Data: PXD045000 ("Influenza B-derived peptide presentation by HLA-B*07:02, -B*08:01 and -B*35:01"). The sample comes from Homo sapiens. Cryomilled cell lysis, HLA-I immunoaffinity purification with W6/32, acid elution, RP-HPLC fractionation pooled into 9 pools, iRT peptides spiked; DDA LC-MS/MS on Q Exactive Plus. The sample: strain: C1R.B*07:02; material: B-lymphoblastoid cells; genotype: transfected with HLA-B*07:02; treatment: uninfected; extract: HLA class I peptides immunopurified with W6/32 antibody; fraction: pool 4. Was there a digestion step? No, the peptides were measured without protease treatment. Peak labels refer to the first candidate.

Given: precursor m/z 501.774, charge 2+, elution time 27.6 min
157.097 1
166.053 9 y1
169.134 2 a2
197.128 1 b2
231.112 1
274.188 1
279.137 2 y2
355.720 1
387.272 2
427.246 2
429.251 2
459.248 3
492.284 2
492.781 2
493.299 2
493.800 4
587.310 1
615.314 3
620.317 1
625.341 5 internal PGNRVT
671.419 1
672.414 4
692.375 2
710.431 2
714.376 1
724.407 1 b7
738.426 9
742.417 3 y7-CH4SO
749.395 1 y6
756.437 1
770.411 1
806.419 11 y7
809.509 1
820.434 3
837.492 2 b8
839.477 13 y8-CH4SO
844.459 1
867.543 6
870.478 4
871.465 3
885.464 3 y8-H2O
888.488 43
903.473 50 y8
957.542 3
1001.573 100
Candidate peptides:
1. VPGNRVTIM[Oxidation] - 98%
Modified residues: oxidation on M9 | Monoisotopic mass: 1001.5328 Da | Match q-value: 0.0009 | Protein: DNA replication licensing factor MCM5 (MCM5, P33992) | Residues: 258-266 | Species: Homo sapiens | Residues the ladder does not order: N4-T7